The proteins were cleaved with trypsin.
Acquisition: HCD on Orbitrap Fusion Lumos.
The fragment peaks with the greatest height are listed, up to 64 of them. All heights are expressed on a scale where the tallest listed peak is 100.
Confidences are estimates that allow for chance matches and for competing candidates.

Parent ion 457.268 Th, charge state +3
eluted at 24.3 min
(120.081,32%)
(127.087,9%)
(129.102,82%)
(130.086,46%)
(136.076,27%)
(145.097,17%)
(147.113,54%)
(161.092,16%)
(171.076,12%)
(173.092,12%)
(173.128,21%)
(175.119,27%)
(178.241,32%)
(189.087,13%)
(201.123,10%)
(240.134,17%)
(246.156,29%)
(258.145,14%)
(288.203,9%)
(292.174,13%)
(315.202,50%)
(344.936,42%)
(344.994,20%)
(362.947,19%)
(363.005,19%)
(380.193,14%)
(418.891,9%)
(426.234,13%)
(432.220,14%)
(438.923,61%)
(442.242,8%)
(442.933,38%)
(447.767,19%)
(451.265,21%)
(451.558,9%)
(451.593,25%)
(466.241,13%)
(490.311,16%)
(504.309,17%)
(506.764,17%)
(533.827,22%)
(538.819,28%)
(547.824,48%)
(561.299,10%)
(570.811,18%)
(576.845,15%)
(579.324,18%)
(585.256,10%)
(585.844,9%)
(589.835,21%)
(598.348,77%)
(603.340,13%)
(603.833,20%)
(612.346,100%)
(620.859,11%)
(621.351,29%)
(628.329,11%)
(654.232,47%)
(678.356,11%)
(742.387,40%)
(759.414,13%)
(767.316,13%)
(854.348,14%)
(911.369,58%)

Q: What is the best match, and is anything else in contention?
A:
#1 [Carbamyl]-RLNRPLTLSEK	fairly confident, 85%

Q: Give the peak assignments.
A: {"y1-H2O": 129.102, "y1-NH3": 130.086, "y1": 147.113, "y3-H2O^2": 173.092, "y2-H2O": 258.145, "b4^2": 292.174, "b7^2": 447.767, "precursor-H2O^3": 451.265, "precursor-NH3^3": 451.593, "b8^2": 504.309, "b9-H2O^2": 538.819, "b9^2": 547.824, "y10-H2O^2": 576.845, "y10^2": 585.844, "b10-H2O^2": 603.340, "b10-NH3^2": 603.833, "b10^2": 612.346}

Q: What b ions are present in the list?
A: b4, b7, b8, b9 and b10.

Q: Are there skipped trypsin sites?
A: Cleavage did not occur after R1; the total is 1.

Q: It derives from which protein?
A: Aconitate hydratase, mitochondrial (ACO2, Q99798), residues 58 to 68.

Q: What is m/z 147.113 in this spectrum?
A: The annotation at m/z 147.113 is y1, which stands for the last residue (K), charge 1+.